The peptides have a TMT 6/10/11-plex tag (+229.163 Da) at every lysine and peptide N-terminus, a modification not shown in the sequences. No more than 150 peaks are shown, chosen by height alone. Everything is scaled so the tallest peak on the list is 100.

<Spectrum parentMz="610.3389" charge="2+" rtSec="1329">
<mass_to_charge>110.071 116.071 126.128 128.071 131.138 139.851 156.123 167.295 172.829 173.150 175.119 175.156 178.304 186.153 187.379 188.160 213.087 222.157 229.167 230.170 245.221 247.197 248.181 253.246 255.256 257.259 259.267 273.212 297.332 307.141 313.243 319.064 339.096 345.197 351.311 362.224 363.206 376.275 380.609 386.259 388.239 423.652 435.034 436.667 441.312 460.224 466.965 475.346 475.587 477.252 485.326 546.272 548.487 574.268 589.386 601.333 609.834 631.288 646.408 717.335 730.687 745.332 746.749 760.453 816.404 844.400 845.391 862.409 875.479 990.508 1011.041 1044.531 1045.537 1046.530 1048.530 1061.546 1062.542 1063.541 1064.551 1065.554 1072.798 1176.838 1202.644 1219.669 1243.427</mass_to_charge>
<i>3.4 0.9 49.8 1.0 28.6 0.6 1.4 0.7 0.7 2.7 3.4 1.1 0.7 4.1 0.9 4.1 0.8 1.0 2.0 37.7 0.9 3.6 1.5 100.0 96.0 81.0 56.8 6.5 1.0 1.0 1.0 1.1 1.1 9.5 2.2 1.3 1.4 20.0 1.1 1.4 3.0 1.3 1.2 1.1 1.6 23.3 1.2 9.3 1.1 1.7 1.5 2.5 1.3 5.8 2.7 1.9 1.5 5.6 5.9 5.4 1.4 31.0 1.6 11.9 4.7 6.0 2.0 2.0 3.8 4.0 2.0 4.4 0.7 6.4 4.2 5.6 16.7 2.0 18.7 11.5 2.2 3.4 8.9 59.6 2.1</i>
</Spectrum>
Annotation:
- prec+, 1219.67
- tag reporter, 126.13
- intact tag, 230.17
- b5+, 745.33
- tag reporter, 131.14
- b2+, 460.22
- y1+, 376.28
- y5+, 760.45
- b1+, 345.20
- y2+, 475.35
- b6+, 844.40
- y4+, 646.41
- b3+, 574.27
- b4+, 631.29
- a5+, 717.34
- a6+, 816.40
- y6+, 875.48
- y3+, 589.39
- a3+, 546.27
- prec-H2O++, 601.33
Proposed sequence: DDNGNVK
Match probability: 99%
Next best: -
Mods: only the fixed ones
Molecular formula: C45[13C]8H88N12[15N]2O18
Theoretical neutral mass: 1218.6610 Da
Mass error: +1.8 ppm
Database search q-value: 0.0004
Measured neutral mass: 1218.663 Da

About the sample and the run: The material is from Lathyrus oleraceus subsp. oleraceus. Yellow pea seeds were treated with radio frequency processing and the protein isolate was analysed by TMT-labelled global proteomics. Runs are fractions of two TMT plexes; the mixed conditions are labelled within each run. Sample details: material: seed protein isolate. Protease used: trypsin. Tandem mass spectra were obtained on Q Exactive.